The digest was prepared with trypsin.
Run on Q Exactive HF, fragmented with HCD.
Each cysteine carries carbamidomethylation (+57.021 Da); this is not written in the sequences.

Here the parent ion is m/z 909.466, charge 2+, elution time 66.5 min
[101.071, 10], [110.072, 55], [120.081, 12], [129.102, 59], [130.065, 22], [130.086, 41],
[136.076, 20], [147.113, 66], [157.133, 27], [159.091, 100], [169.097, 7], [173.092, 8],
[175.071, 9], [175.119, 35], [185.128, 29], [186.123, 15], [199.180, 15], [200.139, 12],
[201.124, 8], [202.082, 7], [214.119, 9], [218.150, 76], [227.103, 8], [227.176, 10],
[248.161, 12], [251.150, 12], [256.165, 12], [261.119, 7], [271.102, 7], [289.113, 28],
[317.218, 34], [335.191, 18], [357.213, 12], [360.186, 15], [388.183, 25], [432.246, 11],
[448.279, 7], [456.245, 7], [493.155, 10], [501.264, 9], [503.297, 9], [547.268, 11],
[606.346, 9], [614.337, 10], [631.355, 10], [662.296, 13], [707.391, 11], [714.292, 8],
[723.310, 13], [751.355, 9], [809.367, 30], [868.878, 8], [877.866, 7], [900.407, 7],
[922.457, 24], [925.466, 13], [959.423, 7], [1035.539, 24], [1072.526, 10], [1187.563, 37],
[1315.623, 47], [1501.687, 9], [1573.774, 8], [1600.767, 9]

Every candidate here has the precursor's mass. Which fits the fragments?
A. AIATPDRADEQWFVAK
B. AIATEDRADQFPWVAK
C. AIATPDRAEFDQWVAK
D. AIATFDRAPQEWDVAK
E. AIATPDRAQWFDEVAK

C, namely AIATPDRAEFDQWVAK.

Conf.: 0.99
Explained peaks: Imm-W at 159.09 | y2 at 218.15 | y1 at 147.11 | y1-H2O at 129.10 | b12 at 1315.62 | y1-NH3 at 130.09 | b11 at 1187.56 | y3 at 317.22 | b2 at 185.13 | a2 at 157.13 | b9 at 925.47 | y2-H2O at 200.14 | b3 at 256.17 | b4 at 357.21 | Imm-F at 120.08 | y9(2+) at 547.27 | b7-H2O at 707.39 | Imm-Q at 101.07 | y5 at 631.36 | b10 at 1072.53 | b14 at 1600.77 | b13(2+) at 751.36 | b13 at 1501.69 | y4 at 503.30 | y2-NH3 at 201.12 | int AT at 173.09